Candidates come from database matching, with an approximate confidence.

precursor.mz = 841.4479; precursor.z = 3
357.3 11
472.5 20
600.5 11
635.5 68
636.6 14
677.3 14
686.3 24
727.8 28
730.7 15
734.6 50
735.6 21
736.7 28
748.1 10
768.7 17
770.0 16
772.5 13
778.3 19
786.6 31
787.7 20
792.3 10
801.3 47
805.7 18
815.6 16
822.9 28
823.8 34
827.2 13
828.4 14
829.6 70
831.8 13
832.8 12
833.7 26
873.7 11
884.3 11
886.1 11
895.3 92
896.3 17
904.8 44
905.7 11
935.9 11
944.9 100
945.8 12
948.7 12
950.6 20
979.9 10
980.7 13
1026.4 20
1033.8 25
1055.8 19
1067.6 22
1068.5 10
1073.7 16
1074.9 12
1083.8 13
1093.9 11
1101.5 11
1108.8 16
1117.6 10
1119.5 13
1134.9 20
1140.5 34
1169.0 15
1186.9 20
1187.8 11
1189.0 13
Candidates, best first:
#1 TALGDAASVSSLLTTTEAVVYDLPK: 99%
Molecular formula: C111H184N26O40; Monoisotopic mass: 2521.3163 Da; Error: +2.2 ppm; Share of listed intensity explained: 56%; Bonds covered: 16 of 24; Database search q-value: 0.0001; Neutral mass: 2521.322 Da
Assigned peaks:
  944.9 b20^2+
  895.3 b19^2+
  635.5 y5
  734.6 y6
  801.3 b17-18^2+
  904.8 y8
  1140.5 b23^2+
  786.6 b9
  833.7 y7
  1033.8 y9
  735.6 y6 isotope
  472.5 y4
  787.7 b9 isotope
  1026.4 b21^2+
  1186.9 b13
  1134.9 y10
  768.7 b9-18
  1073.7 b12
  636.6 y5 isotope
  1119.5 y22^2+
  1189.0 b24^2+
  1083.8 b22^2+
  1074.9 b12 isotope
  935.9 b20-18^2+
  1187.8 b13 isotope
  600.5 b7
  873.7 b10
  905.7 y8 isotope

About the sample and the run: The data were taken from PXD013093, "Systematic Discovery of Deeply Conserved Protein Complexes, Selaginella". Sample origin: Selaginella moellendorffii. The sample: run type: fraction series; material: green tissue; extract: native protein extract, size exclusion chromatography; fraction: SEC fraction 20. The digestion used trypsin. Note that the instrument was Orbitrap Fusion Lumos. Expect fragment mass errors of up to 0.5 m/z.